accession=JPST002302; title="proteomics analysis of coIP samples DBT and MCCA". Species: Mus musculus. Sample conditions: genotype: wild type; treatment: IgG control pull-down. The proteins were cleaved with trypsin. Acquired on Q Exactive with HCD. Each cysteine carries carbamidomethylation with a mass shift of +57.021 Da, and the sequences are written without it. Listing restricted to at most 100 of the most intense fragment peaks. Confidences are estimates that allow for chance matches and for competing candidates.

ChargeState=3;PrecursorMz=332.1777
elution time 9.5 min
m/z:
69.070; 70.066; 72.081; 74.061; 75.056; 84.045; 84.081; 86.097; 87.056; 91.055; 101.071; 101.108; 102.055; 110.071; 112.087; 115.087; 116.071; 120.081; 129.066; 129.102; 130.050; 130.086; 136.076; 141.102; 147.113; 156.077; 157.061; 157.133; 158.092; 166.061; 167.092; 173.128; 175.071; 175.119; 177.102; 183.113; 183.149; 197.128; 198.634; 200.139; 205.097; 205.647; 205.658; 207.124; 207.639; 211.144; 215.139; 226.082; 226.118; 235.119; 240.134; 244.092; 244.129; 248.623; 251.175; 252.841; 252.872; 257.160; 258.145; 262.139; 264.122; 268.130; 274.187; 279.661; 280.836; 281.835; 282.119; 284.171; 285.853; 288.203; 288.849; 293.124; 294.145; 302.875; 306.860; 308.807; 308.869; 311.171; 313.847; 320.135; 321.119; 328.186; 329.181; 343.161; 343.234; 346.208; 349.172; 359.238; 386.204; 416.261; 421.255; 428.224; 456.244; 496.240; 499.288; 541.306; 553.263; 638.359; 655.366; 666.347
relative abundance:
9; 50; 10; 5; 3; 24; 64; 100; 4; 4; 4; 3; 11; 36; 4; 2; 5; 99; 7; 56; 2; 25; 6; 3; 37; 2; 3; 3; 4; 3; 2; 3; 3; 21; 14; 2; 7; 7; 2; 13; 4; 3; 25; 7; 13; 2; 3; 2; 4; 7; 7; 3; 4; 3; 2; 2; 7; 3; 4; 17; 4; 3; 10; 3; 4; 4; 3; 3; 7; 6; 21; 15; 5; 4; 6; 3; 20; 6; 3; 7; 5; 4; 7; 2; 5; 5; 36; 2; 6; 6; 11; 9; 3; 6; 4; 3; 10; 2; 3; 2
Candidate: AKEIGFSDK - 0.99
Modifications: none
Chemical formula: C44H71N11O15
Monoisotopic mass: 993.5131 Da
Precursor mass error: -1.8 ppm
Matched intensity: 51%
Backbone bonds with an ion: 7 of 8
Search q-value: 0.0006
Source protein: Carbamoyl-phosphate synthase [ammonia], mitochondrial (Cps1, Q8C196)
Order taken from the database: A1-K2
Peak labels: 74.061 -> y1^2; 84.045 -> immonium E-18; 84.081 -> immonium K-17; 86.097 -> immonium L/I; 101.108 -> immonium K; 102.055 -> immonium E; 120.081 -> immonium F; 129.102 -> y1-18; 130.086 -> y1-17; 147.113 -> y1; 183.113 -> b2-17; 200.139 -> b2; 244.129 -> y2-18; 248.623 -> y4^2; 262.139 -> y2; 268.130 -> y5-18^2; 311.171 -> b3-18; 329.181 -> b3; 349.172 -> y3; 496.240 -> y4; 499.288 -> b5; 553.263 -> y5; 666.347 -> y6